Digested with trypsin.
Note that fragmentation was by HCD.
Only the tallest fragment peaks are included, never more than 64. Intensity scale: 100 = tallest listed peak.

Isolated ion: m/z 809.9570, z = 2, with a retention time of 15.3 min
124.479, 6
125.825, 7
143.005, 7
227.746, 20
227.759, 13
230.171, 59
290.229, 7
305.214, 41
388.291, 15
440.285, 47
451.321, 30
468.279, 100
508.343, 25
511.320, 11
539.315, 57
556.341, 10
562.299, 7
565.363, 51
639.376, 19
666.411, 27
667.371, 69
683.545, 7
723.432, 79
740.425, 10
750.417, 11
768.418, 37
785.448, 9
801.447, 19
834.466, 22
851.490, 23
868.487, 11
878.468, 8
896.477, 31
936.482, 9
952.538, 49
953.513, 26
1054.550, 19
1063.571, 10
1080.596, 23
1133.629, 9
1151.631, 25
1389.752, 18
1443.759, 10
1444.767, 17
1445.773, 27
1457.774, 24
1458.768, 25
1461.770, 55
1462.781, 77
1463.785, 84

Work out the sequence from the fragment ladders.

From precursor m/z 809.9570 and charge 2+, the neutral mass comes to 1617.899 Da.

Here is the y series, read from the C-terminus and starting from water plus a proton (19.018):
y1 451.321: +432.303 = K(+304.21)
y2 508.343: +57.022 = G
y3 565.363: +57.020 = G
y4 666.411: +101.048 = T
y5 723.432: +57.021 = G
y6 851.490: +128.058 = Q
y7 952.538: +101.048 = T
y8 1080.596: +128.058 = Q
y9 1151.631: +71.035 = A
MH+ exceeds the last y ion by 467.28, corresponding to Y with the terminal +304.21

b series, N-terminal end first, starting from the mass of a proton (1.007):
b1 468.279: +467.272 = Y with the terminal +304.21
b2 539.315: +71.036 = A
b3 667.371: +128.056 = Q
b4 768.418: +101.047 = T
b5 896.477: +128.059 = Q
b7 1054.550: +158.073 = a gap that fits A + S, or G + T (order open)
MH+ minus water minus the last b ion: 546.35 = a gap that fits K(+304.21) + N (order open)

(+304.21)-YAQTQGTGGK(+304.21) matches; calculated mass 1617.897 Da.

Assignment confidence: 99%
Fragment assignments: tag ion (305.214), a1 (440.285), y1 (451.321), b1 (468.279), y2 (508.343), a2 (511.320), b2 (539.315), y3 (565.363), a3 (639.376), y4 (666.411), b3 (667.371), y5 (723.432), a4 (740.425), b4-H2O (750.417), b4 (768.418), precursor-NH3²⁺ (801.447), y6-NH3 (834.466), y6 (851.490), a5 (868.487), b5-H2O (878.468), b5 (896.477), b6-NH3 (936.482), y7 (952.538), b7 (1054.550), y8-NH3 (1063.571), y8 (1080.596), y9-H2O (1133.629), y9 (1151.631)